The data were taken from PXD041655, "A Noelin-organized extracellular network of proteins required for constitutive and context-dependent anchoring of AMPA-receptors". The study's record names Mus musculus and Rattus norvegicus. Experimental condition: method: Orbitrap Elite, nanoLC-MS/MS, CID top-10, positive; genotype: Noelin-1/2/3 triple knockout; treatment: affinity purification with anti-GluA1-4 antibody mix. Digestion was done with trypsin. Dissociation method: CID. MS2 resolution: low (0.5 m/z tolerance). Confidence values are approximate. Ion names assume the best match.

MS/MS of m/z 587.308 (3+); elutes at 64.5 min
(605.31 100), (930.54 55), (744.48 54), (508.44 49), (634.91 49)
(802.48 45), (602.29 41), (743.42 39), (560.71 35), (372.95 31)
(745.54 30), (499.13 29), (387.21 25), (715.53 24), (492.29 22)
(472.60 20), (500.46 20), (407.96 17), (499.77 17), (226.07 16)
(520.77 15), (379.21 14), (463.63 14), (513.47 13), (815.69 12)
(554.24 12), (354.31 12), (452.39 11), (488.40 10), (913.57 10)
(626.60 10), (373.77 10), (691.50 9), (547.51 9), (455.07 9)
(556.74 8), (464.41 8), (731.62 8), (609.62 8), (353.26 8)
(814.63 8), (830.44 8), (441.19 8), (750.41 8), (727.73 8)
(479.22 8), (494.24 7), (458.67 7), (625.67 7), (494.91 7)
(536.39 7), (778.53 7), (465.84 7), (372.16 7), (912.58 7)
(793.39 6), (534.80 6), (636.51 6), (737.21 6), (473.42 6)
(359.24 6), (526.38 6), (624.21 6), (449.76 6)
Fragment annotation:
* 605.31 = b5
* 930.54 = y8
* 634.91 = y11^2+
* 802.48 = y7
* 602.29 = y5
* 715.53 = y6
* 492.29 = b4
* 520.77 = y9-18^2+
* 379.21 = b3
* 488.40 = y4
* 691.50 = y12^2+
* 830.44 = b7
* 778.53 = y13^2+
* 465.84 = y8^2+
* 912.58 = y8-18
* 793.39 = b14^2+
* 359.24 = y3
Proposed peptide: GFC[+71.0371]LIPQQSINEAIR
Estimated probability: 90%
Lower-ranked matches: none in contention
Monoisotopic mass: 1758.9087 Da
Matched intensity: 39%
Bonds covered: 11 of 14
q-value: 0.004
Neutral mass: 1758.902 Da
Residues whose order the peaks leave open: G1-F2, P6-Q7, A13-I14